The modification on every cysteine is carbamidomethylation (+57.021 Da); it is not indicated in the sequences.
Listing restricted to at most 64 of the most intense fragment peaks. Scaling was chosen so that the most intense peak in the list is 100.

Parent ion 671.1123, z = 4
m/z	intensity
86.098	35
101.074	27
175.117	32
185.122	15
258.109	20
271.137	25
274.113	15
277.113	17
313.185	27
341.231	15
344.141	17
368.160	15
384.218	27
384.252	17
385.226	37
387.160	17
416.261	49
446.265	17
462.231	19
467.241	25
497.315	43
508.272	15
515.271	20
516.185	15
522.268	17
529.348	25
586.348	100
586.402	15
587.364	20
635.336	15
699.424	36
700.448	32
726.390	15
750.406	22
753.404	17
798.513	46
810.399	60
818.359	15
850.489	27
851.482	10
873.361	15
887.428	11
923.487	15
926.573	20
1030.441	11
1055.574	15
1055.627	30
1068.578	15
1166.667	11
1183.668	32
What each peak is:
mz,ion
86.098,imm(L/I)
175.117,y1
271.137,b3
313.185,internal-AQL
384.218,b4
416.261,y4
497.315,b5
529.348,y5
798.513,y8
926.573,y9
1055.574,y20-H2O++
1055.627,y10
1166.667,y11-NH3
1183.668,y11
Rank 1: AAQLIGTCSQNVAAIQEQVLGLGALR [90%]
Modifications: only the fixed ones
Monoisotopic mass: 2680.4330 Da
Intensity explained: 35%
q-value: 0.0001
From protein: Hsp70-binding protein 1 (HSPBP1, Q9NZL4)
Residues: 165-190
Observed mass: 2680.420 Da

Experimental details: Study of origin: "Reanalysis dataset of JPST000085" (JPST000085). Sample source (organism): Homo sapiens. Recorded for this sample: strain: 585A1 induced pluripotent stem cell line; material: cells. Cleaved with trypsin. These spectra were measured on TripleTOF 5600.